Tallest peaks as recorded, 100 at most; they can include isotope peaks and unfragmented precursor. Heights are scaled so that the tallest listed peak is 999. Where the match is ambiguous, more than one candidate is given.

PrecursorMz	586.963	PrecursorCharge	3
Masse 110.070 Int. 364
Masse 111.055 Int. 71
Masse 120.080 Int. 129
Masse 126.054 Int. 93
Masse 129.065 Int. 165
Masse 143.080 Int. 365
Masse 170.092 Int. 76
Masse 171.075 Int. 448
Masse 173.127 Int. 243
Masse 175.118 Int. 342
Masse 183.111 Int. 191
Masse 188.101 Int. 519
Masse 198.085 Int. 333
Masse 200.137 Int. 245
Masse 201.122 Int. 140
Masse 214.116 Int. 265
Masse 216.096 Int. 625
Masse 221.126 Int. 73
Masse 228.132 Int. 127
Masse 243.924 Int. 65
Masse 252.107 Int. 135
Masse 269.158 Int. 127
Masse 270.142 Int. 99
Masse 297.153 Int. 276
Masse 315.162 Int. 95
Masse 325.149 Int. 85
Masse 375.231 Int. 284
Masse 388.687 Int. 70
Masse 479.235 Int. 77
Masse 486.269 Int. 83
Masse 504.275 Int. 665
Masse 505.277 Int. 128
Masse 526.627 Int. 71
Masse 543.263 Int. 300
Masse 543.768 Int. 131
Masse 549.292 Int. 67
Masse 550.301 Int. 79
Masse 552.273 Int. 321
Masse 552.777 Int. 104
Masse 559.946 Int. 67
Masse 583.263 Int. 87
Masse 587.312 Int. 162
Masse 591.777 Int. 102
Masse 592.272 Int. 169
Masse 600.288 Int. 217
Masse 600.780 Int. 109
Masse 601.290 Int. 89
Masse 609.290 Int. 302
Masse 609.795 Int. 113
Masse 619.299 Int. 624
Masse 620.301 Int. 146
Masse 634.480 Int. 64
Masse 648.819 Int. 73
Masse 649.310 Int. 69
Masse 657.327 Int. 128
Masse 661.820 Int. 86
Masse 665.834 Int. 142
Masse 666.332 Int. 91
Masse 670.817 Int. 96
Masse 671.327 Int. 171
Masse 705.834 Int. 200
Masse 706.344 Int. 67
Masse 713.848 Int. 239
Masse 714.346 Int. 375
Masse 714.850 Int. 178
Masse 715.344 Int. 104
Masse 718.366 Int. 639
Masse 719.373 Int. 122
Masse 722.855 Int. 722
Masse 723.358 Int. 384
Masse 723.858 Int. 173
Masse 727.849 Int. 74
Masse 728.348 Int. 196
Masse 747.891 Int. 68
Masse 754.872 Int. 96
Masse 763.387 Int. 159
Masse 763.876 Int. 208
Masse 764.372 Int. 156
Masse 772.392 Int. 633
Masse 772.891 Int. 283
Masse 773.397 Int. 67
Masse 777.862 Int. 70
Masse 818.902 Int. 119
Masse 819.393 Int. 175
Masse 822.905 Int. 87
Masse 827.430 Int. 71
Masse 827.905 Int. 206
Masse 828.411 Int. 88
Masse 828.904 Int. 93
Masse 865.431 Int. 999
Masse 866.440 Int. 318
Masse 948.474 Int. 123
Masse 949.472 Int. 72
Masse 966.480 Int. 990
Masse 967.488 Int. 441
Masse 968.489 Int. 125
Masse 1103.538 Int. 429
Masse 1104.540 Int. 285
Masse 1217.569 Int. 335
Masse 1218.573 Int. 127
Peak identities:
mz,ion
175.12,y1
375.23,y3
504.28,y4
619.30,y5
718.37,y6
865.43,y7
966.48,y8
1103.54,y9
552.27,y9 2+
1217.57,y10
609.29,y10 2+
665.83,y11 2+
722.86,y12 2+
772.39,y13 2+
822.91,y14 2+
216.10,b2
315.16,b3
948.47,y8-H2O
543.26,y9-H2O 2+
600.29,y10-H2O 2+
600.78,y10-NH3 2+
657.33,y11-NH3 2+
713.85,y12-H2O 2+
714.35,y12-NH3 2+
763.39,y13-H2O 2+
763.88,y13-NH3 2+
198.09,b2-H2O
297.15,b3-H2O
388.69,b7-NH3 2+
188.10,a2
173.13,internal-TV-CO
183.11,internal-TV-H2O
200.14,internal-NI-CO
201.12,internal-TV
214.12,internal-VN
228.13,internal-NI
252.11,internal-NH
479.24,internal-NINH
110.07,imm H
120.08,imm F
505.28,y4 iso1
543.77,y9-H2O 2+ iso1
552.78,y9 2+ iso1
609.80,y10 2+ iso1
620.30,y5 iso1
666.33,y11 2+ iso1
714.85,y12-NH3 2+ iso1
719.37,y6 iso1
723.36,y12 2+ iso1
723.86,y12 2+ iso2
764.37,y13-NH3 2+ iso1
772.89,y13 2+ iso1
773.40,y13 2+ iso2
866.44,y7 iso1
949.47,y8-H2O iso1
967.49,y8 iso1
968.49,y8 iso2
1104.54,y9 iso1
1218.57,y10 iso1
Peptide: NTVNINHTFVDESLR - 0.99
Mods: none | Formula: C75H119N23O26 | Monoisotopic mass: 1757.8697 Da | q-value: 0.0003 | Source protein: N-acetyltransferase (GXM18_06455, A0ABX6J514) | Taxon: Blautia producta | Measured neutral mass: 1757.867 Da | Residues whose order the peaks leave open: S13-L14

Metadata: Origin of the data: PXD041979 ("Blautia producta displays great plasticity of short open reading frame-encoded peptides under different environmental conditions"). Organism of origin: Blautia producta ATCC 27340 = DSM 2950. Digestion enzyme: trypsin. Fragmentation technique: HCD.